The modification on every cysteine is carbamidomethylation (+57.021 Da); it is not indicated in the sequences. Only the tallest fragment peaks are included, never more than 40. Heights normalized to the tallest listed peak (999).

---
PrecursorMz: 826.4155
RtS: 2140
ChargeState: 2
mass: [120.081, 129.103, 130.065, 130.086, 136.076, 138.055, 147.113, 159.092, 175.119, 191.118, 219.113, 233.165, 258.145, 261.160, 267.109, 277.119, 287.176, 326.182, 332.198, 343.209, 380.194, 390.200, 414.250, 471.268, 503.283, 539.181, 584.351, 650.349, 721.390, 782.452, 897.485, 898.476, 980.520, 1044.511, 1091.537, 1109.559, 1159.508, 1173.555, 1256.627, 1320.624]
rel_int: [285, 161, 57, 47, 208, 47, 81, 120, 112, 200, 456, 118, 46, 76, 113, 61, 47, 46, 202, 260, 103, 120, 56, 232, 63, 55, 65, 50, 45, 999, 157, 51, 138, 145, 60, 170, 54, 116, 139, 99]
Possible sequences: {"AFLFEM[Oxidation]DPTLGAPAR": "very strong"}
Theoretical neutral mass: 1650.8076 Da
Matched intensity: 76%
Fragment ions: 175.119 (y1), 343.209 (y3), 414.250 (y4), 471.268 (y5), 584.351 (y6), 782.452 (y8), 897.485 (y9), 1044.511 (y10), 1173.555 (y11), 1320.624 (y12), 219.113 (b2), 332.198 (b3), 326.182 (y3-NH3), 980.520 (y10-CH4SO), 1109.559 (y11-CH4SO), 1256.627 (y12-CH4SO), 191.118 (a2), 233.165 (internal FL-CO), 261.160 (internal FL), 277.119 (internal FE), 390.200 (internal LFE), 539.181 (internal FEM[Oxidation]D), 120.081 (immonium F)

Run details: The sample derives from Trichuris suis. Enzyme: trypsin. Mass spectrometer: Q Exactive.